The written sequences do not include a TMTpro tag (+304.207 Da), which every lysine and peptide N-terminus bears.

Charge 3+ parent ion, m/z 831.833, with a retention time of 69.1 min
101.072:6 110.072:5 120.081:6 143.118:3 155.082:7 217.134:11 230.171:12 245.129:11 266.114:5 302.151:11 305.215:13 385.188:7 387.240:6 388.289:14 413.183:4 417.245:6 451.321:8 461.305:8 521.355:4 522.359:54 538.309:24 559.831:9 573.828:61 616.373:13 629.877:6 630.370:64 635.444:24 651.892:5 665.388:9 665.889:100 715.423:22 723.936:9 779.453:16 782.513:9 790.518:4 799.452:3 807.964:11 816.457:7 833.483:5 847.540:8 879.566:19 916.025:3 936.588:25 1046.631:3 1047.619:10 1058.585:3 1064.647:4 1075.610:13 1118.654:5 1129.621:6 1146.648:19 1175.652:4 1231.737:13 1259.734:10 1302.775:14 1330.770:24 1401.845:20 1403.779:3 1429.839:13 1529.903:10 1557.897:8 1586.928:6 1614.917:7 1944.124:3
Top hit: GSRVEIEAIAVQGPFIKA
Certainty: 0.99
Modifications: only the fixed ones
Molecular formula: C101[13C]14H191N25[15N]4O31
Calculated mass: 2492.4612 Da
Share of listed intensity explained: 82%
Cleavages seen: 11 of 17
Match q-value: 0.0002
Source protein: 2-iminobutanoate/2-iminopropanoate deaminase (Rida, P52760)
Position in protein: 118-135
Taxon: Mus musculus
Measured neutral mass: 2492.477 Da
Order not shown by the fragments: G1-E5, I6-E7, K17-A18
Assignments: 522.36 -> y2; 635.44 -> y3; 782.51 -> y4; 879.57 -> y5; 936.59 -> y6; 1064.65 -> y7; 833.48 -> b5; 417.25 -> b5^2; 1075.61 -> b7; 538.31 -> b7^2; 1146.65 -> b8; 573.83 -> b8^2; 1259.73 -> b9; 630.37 -> b9^2; 1330.77 -> b10; 665.89 -> b10^2; 1429.84 -> b11; 715.42 -> b11^2; 1557.90 -> b12; 779.45 -> b12^2; 1614.92 -> b13; 807.96 -> b13^2; 1047.62 -> y7-NH3; 1401.85 -> y11-NH3; 1529.90 -> y12-H2O; 816.46 -> b5-NH3; 1058.59 -> b7-NH3; 1129.62 -> b8-NH3; 799.45 -> b13-NH3^2; 1118.65 -> a8; 1231.74 -> a9; 1302.78 -> a10; 1586.93 -> a13; 155.08 -> GP internal; 217.13 -> PF-CO internal; 245.13 -> PF internal; 302.15 -> GPF internal; 790.52 -> PFIK internal; 101.07 -> immonium Q; 120.08 -> immonium F; 305.22 -> tag ion

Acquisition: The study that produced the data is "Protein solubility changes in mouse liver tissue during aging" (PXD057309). The sample is from Mus musculus. Sample details: run type: fraction series; material: liver; fraction: 22. Digestion enzyme: trypsin. For these measurements the instrument was Orbitrap Exploris 480 and fragmentation was done by HCD.